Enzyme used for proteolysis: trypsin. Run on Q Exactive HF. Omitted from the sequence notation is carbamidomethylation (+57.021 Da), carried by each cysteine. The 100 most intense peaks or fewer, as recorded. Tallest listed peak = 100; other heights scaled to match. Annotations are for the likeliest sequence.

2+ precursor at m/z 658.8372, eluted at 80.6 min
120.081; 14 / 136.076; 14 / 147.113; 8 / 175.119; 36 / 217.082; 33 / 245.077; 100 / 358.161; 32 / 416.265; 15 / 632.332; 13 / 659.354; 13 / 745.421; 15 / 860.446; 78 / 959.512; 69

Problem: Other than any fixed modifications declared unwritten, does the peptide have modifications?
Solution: No, none.

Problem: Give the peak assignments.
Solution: y1 175.119; y4 416.265; y6 632.332; y7 745.421; y8 860.446; y9 959.512; b2 245.077; b3 358.161; a2 217.082

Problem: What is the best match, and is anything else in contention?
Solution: DEIVDLTDGALR - 0.99